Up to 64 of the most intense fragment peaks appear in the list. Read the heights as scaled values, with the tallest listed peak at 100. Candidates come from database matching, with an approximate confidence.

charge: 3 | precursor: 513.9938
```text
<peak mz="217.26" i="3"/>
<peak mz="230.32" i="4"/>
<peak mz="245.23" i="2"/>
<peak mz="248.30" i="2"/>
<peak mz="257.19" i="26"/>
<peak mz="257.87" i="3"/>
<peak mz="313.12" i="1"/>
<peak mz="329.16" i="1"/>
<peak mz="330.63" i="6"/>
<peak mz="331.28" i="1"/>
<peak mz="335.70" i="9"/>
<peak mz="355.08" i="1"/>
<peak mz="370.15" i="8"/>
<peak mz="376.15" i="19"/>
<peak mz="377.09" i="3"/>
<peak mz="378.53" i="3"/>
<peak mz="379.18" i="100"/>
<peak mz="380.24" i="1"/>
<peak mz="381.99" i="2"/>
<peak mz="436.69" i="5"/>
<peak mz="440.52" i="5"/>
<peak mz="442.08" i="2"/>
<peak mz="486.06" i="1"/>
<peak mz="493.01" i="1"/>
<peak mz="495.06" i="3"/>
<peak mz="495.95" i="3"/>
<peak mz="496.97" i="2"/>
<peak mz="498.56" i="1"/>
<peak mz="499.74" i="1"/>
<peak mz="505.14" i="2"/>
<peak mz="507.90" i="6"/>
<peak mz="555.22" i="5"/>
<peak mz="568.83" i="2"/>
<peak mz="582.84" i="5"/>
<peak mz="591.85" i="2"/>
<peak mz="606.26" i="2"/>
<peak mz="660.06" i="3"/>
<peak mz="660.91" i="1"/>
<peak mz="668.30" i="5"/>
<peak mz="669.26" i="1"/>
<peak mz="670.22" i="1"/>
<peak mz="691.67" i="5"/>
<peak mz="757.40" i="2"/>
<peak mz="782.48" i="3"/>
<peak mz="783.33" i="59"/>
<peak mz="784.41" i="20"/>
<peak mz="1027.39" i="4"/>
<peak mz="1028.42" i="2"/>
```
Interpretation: (tmt)-VILIDPFHK(tmt), 99%
Modified residues: a TMT 6/10/11-plex tag on the N-terminus and a TMT 6/10/11-plex tag on K9
Share of listed intensity explained: 78%
Cleavages seen: 7 of 8
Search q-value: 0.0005
Precursor neutral mass: 1538.960 Da
Specificity: one end was not made by the enzyme
Stretches of unproven order: V1-I2
Fragment annotation: 376.15 (y1 +K(tmt)) | 257.19 (y2²⁺ +H) | 330.63 (y3²⁺ +F) | 379.18 (y4²⁺ +P) | 436.69 (y5²⁺ +D) | 442.08 (b2 +(tmt)-VI) | 555.22 (b3 +L) | 668.30 (b4 +I) | 783.33 (b5 +D) | 1027.39 (b7 +PF) | 582.84 (b8²⁺ +H) | 505.14 (b7-H2O²⁺) | 507.90 (parent-H2O³⁺) | 377.09 (y1 iso1) | 669.26 (b4 iso1) | 784.41 (b5 iso1) | 1028.42 (b7 iso1)

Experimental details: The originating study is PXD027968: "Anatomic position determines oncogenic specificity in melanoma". The sample derives from Homo sapiens. Sample conditions: strain: WM3918; material: melanoma cells; genotype: CRKL overexpression; extract: anti-V5 immunoprecipitation; multiplexed groups: V5-tagged CRKL bait (6 replicates) and untagged CRKL control (5 replicates). The protease here was trypsin. Recorded with CID fragmentation (instrument: Orbitrap Fusion Lumos). Fragment masses are of low resolution, good to about 0.5 m/z.